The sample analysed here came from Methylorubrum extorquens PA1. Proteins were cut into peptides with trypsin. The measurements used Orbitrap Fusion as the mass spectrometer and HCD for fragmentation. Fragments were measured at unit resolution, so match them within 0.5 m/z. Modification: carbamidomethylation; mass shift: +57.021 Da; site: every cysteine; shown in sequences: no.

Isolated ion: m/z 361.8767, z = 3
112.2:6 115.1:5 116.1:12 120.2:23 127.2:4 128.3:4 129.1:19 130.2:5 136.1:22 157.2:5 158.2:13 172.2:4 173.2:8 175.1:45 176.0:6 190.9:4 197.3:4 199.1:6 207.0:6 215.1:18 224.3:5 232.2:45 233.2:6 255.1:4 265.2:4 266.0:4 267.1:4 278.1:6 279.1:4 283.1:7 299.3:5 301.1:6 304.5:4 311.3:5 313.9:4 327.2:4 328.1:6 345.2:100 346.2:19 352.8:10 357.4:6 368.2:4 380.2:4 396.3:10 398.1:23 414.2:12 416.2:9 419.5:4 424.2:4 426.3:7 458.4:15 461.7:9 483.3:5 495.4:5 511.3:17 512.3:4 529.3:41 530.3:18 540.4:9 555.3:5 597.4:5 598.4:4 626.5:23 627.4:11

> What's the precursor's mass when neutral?
Neutral mass: 1082.608 Da; formula: (m/z − 1.00728) × 3.

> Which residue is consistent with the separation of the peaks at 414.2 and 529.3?
Delta = 115.1; match: aspartate (D) (residue mass 115.0).

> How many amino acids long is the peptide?
It contains 10 residues.

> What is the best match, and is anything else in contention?
DGKIDPLIGR (very strong, 99%)

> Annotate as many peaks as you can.
y3 (345.2) | y1 (175.1) | y2 (232.2) | b5 (529.3) | b6 (626.5) | y2-NH3 (215.1) | b5+i (530.3) | b5-H2O (511.3) | y4 (458.4) | y1-NH3 (158.2) | b4 (414.2) | b6+i (627.4) | b4-H2O (396.3) | b3 (301.1) | y5 (555.3) | b5-H2O+i (512.3)

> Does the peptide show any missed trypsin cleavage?
Missed after K3; count 1.

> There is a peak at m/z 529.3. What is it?
At m/z 529.3 the ion is b5, which denotes the first 5 residues (DGKID), charge 1+.